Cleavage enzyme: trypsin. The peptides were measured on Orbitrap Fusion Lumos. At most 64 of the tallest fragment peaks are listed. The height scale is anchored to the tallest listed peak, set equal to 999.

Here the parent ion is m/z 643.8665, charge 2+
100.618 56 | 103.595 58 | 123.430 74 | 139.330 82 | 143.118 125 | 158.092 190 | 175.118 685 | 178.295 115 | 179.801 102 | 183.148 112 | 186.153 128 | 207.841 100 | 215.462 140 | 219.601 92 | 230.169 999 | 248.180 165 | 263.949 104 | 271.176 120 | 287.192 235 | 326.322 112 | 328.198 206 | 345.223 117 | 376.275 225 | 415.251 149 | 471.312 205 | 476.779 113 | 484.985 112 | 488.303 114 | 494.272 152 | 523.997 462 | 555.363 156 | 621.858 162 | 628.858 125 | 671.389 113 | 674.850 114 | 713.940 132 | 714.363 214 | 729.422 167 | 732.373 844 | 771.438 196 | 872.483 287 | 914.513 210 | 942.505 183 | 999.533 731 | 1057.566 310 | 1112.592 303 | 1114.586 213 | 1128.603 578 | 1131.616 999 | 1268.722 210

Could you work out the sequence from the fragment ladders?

With m/z 643.8665 and charge 2+, the precursor has a neutral mass of 1285.718 Da.

y ions read from the C-terminal end; the starting point is water plus a proton (19.018):
y1 175.118: +156.100 = R
y3 345.223: +170.105 = a gap (could be A + V, or G + L/I, in either order)
y5 555.363: +210.140 = a gap (could be L/I + P, in either order)
y7 771.438: +216.075 = a gap (could be C + L/I, or D + T, or E + S, in either order)
y8 872.483: +101.045 = T
Intact peptide (MH+) less the final y ion: 414.24 = a gap (could be A + N, or G + Q, after taking off the terminal +229.16, in either order)

b series, read from the N-terminus, beginning at a proton (1.007):
b1 287.192: +286.185 = G with the terminal +229.16
b2 415.251: +128.059 = Q
b 732.373: +317.122 = a gap (could be M + W, in either order)
b 942.505: +210.132 = a gap (could be L/I + P, in either order)
b 999.533: +57.028 = G
Delta mass, final b ion to full peptide (MH+ minus water): 269.18 = a gap (could be L/I + R, in either order)

Between the cleavages of b 999.533 and y 175.118, by the precursor mass: 113.08 = L/I

Putting the steps together: [TMT6plex]-GQT<216.075><210.132>GLR. This is not a full sequence. Read L as L or I.

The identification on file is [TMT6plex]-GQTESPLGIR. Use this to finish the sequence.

ES weighs 216.075, for the gap of 216.075.
PL weighs 210.137, for the gap of 210.132.
Its calculated mass is 1285.719 Da, and the precursor gives 1285.718.

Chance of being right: 99%
Peak identities: intact tag = 230.17, b5 = 732.37, b8 = 999.53, y1 = 175.12, y8 = 872.48, b1 = 287.19, b5-H2O = 714.36, a7 = 914.51, y3-NH3 = 328.20, y7 = 771.44, y1-NH3 = 158.09, b7 = 942.51, y5 = 555.36, b2 = 415.25, y2-NH3 = 271.18, y3 = 345.22, a3 = 488.30